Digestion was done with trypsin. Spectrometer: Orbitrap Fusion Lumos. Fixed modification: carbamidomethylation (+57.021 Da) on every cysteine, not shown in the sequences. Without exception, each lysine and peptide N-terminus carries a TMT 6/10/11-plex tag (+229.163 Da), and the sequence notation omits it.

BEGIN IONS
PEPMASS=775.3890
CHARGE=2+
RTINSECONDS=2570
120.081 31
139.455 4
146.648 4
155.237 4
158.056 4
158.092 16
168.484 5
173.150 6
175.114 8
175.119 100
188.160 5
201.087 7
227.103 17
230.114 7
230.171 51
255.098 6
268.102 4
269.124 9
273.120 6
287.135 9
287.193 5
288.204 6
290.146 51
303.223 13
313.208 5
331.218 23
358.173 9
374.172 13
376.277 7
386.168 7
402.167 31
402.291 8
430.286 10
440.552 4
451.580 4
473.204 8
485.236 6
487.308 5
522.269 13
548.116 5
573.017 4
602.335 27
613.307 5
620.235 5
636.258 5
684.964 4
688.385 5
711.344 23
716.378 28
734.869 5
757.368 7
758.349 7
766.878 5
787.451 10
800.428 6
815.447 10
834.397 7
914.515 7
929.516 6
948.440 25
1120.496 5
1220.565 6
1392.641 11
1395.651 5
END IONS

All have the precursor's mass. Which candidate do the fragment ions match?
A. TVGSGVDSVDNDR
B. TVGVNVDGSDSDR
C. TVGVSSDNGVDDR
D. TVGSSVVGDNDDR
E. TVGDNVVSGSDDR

TVGDNVVSGSDDR, listed as E. Matched b and y ions: 6 for A, 8 for B, 6 for C, 6 for D and 13 for E.

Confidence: 99%
Explained peaks: 158.09 (y1-NH3), 175.12 (y1), 230.17 (whole tag), 273.12 (y2-NH3), 290.15 (y2), 303.22 (a1), 331.22 (b1), 386.17 (int. VGDN), 402.29 (a2), 430.29 (b2), 487.31 (b3), 602.34 (b4), 636.26 (y6), 688.39 (a5), 716.38 (b5), 766.88 (prec-NH3++), 787.45 (a6), 815.45 (b6), 834.40 (y8), 914.52 (b7), 948.44 (y9), 1120.50 (y11)